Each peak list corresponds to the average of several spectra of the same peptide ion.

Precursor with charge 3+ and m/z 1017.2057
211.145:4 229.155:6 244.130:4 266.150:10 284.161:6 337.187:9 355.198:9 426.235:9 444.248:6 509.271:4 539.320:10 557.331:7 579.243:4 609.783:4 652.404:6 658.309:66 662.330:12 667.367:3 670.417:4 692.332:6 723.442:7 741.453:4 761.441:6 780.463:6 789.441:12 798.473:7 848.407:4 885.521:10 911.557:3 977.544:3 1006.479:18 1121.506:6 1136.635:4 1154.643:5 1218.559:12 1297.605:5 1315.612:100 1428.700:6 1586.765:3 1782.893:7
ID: TVTAAILAGLGDALPVSALPPDGTWPMGTTR
Estimated confidence: almost certain, 99%
Calculated monoisotopic mass: 3048.5954 Da | Matched intensity: 82% | Bonds covered: 16 of 30 | Residues whose order the peaks leave open: T1-A5, G11-A13, P15-V16, S17-A18, G23-T24, P26-R31
Identified fragments:
662.330: y_6+
848.407: y_7+ +W
1006.479: y_9+ +GT
1121.506: y_10+ +D
1218.559: y_11+ +P
609.783: y_11++
1315.612: y_12+ +P
658.309: y_12++
1428.700: y_13+ +L
1586.765: y_15+ +SA
1782.893: y_17+ +PV
444.248: b_5+
557.331: b_6+ +I
670.417: b_7+ +L
741.453: b_8+ +A
798.473: b_9+ +G
911.557: b_10+ +L
1154.643: b_13+ +GDA
1297.605: y_12-H2O+
284.161: b_3-H2O+
355.198: b_4-H2O+
426.235: b_5-H2O+
539.320: b_6-H2O+
652.404: b_7-H2O+
723.442: b_8-H2O+
780.463: b_9-H2O+
1136.635: b_13-H2O+
211.145: internal-LP
244.130: internal-TAA

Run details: Taxonomy: Escherichia coli. Fragmentation method: HCD.